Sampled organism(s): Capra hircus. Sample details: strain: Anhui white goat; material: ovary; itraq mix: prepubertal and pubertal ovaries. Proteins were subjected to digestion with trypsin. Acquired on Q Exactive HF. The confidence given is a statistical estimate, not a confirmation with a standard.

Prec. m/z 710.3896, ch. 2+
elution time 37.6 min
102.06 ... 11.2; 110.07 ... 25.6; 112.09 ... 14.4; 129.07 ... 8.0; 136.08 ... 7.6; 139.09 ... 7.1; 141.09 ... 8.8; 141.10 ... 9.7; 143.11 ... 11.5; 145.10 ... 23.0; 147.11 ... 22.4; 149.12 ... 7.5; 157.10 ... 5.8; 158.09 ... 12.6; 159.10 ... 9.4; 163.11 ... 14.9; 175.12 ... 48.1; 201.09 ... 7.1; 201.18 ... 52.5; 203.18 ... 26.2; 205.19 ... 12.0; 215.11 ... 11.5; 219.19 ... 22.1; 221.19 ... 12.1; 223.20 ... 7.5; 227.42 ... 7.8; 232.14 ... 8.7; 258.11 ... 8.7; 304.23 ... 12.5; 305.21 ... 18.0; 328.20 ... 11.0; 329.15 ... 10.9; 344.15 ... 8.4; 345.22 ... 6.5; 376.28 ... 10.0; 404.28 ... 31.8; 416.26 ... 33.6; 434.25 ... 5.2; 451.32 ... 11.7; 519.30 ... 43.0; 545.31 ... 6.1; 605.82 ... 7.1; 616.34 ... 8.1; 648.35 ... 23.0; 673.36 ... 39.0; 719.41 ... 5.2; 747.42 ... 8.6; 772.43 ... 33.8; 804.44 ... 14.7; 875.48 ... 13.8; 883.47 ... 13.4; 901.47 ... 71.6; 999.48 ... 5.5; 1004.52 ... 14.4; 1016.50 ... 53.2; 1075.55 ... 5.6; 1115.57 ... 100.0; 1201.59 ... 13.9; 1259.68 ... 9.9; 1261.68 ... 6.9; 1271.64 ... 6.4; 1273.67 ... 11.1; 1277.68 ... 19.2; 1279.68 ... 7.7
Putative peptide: (+304.21)-VDEVGAEALGR [very high, 99%]
Monoisotopic mass: 1418.7672 Da | Intensity explained: 55% | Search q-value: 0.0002
Fragment matches: [(175.12, "y1"), (232.14, "y2"), (345.22, "y3"), (416.26, "y4"), (545.31, "y5"), (616.34, "y6"), (673.36, "y7"), (772.43, "y8"), (901.47, "y9"), (1016.50, "y10"), (404.28, "b1"), (519.30, "b2"), (648.35, "b3"), (747.42, "b4"), (804.44, "b5"), (875.48, "b6"), (1004.52, "b7"), (1075.55, "b8"), (158.09, "y1-NH3"), (215.11, "y2-NH3"), (328.20, "y3-NH3"), (883.47, "y9-H2O"), (999.48, "y10-NH3"), (376.28, "a1"), (129.07, "internal GA"), (157.10, "internal VG"), (201.09, "internal AE"), (258.11, "internal GAE"), (329.15, "internal GAEA"), (344.15, "internal DEV"), (102.06, "E immonium"), (112.09, "R-NH3 immonium"), (305.21, "tag ion")]